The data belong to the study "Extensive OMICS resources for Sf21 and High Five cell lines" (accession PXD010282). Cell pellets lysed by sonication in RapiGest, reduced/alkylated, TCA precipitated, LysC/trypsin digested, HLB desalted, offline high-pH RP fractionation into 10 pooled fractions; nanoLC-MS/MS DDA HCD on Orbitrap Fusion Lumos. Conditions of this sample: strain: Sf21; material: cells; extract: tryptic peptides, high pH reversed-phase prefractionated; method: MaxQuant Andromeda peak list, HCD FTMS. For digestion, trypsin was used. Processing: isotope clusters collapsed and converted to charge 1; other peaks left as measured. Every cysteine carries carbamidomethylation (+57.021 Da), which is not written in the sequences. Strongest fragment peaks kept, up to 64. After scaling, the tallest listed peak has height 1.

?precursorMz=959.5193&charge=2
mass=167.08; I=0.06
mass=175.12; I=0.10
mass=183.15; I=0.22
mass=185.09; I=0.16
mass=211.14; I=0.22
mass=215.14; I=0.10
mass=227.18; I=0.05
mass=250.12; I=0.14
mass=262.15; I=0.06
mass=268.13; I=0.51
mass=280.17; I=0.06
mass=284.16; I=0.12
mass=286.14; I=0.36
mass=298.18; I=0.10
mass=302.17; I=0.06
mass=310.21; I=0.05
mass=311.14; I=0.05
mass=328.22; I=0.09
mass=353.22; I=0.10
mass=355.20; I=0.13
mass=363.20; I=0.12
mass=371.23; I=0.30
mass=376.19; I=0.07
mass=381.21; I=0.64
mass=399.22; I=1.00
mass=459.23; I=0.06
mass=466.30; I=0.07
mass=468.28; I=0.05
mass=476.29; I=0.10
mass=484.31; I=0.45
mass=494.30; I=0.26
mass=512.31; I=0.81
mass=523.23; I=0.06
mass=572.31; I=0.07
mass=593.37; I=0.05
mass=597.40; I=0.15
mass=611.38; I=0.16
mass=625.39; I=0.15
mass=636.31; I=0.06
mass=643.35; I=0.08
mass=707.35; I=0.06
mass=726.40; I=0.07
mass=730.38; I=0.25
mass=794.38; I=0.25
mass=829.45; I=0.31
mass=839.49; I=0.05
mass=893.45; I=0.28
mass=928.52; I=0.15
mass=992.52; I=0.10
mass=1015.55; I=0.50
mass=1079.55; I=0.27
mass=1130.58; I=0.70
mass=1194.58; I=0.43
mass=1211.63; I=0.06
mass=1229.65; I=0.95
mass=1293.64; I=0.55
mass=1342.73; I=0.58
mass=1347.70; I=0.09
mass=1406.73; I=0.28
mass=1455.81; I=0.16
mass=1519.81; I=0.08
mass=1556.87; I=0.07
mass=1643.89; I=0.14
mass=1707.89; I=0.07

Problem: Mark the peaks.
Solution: b4 399.22; y12-CH4SO 1229.65; b5 512.31; y11-CH4SO 1130.58; b4-H2O 381.21; y13-CH4SO 1342.73; y12 1293.64; int. PST-H2O 268.13; y10-CH4SO 1015.55; a5 484.31; y11 1194.58; int. PST 286.14; y8-CH4SO 829.45; a4 371.23; y8 893.45; y13 1406.73; y10 1079.55; b5-H2O 494.30; y7 794.38; y7-CH4SO 730.38; a2 183.15; b2 211.14; y14-CH4SO 1455.81; int. PS 185.09; int. PSTLIV 611.38; y9-CH4SO 928.52; b6 625.39; a6 597.40; y16-CH4SO 1643.89; int. STL-H2O 284.16; y9 992.52; int. TL 215.14; b3 298.18; y1 175.12; int. TLI 328.22; y6-CH4SO 643.35; y14 1519.81; y3 376.19; y16 1707.89; y5-CH4SO 572.31; y15-CH4SO 1556.87; int. PS-H2O 167.08; int. STL 302.17; b3-H2O 280.17; y5 636.31; y4-CH4SO 459.23; y6 707.35; y4 523.23; y2 262.15; b8 839.49; int. LI 227.18; int. TLI-H2O 310.21

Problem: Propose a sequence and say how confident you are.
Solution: IPSTLIVDSVVSALM[Oxidation]NSR (almost certain)

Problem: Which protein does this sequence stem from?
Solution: Methylthioribose-1-phosphate isomerase (LOC118268621, A0A9R0ECL9, Spodoptera frugiperda), residues 219 to 236.